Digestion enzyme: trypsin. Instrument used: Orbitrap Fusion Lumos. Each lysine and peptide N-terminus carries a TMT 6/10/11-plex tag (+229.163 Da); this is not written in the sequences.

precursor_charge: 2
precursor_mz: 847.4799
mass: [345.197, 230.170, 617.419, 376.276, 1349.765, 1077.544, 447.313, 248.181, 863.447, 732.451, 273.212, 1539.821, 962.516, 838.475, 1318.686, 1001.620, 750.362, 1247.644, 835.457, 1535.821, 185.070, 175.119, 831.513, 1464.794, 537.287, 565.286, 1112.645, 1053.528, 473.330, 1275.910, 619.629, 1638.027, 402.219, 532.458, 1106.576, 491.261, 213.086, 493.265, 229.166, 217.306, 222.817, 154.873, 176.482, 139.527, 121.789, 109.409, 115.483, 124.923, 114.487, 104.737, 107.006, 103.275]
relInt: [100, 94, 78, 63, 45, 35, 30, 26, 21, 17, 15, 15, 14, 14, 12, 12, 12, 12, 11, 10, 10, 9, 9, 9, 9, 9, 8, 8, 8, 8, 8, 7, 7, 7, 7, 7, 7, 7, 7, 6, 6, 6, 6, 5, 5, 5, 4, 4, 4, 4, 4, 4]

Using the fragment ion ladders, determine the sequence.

The 2+ precursor at m/z 847.4799 corresponds to a neutral mass of 1692.945 Da.

y series read C-terminus first; origin at water plus a proton (19.018):
y1 376.276: +357.258 = K(+229.16)
y2 447.313: +71.037 = A
y4 617.419: +170.106 = maybe A + V, or G + L/I; order not shown
y5 732.451: +115.032 = D
y6 831.513: +99.062 = V
y8 1001.620: +170.107 = maybe A + V, or G + L/I; order not shown
y ion 1349.765: +348.145 = a gap, not read here
Going from the last y ion to the whole peptide (MH+): 344.19 = possibly D, after taking off the terminal +229.16

b series, N-terminal residue first, counted from a proton (1.007):
b1 345.197: +344.190 = possibly D, after taking off the terminal +229.16
b2 402.219: +57.022 = G
b3 565.286: +163.067 = Y
b5 750.362: +185.076 = maybe A + N, or G + Q; order not shown
b6 863.447: +113.085 = L/I
b7 962.516: +99.069 = V
b8 1077.544: +115.028 = D
b10 1247.644: +170.100 = maybe A + V, or G + L/I; order not shown
b11 1318.686: +71.042 = A
Final b -> MH+ less water: 357.26 = K(+229.16)

Across the two ladders, b 565.286 to the complement of y 1001.620: 128.05 = Q
Across the two ladders, b 750.362 to the complement of y 1001.620: 57.02 = G

Partial sequence: {344.190}GYQGLVD{170.100}AK. Each L may be isoleucine.

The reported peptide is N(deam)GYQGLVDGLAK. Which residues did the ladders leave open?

(tmt)-N(deam) accounts for the 344.190 gap (calc. 344.190).
GL accounts for the 170.100 gap (calc. 170.106).
Peptide mass: 1692.945 Da (calculated).

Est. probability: 0.99
Peaks accounted for: intact tag at 230.170 | b1 at 345.197 | y1 at 376.276 | b2 at 402.219 | y2 at 447.313 | a3 at 537.287 | b3 at 565.286 | y4 at 617.419 | y5 at 732.451 | b5 at 750.362 | y6 at 831.513 | a6 at 835.457 | precursor-18^2+ at 838.475 | b6 at 863.447 | b7 at 962.516 | y8 at 1001.620 | b8 at 1077.544 | y9-17 at 1112.645 | b10 at 1247.644 | b11 at 1318.686 | y11 at 1349.765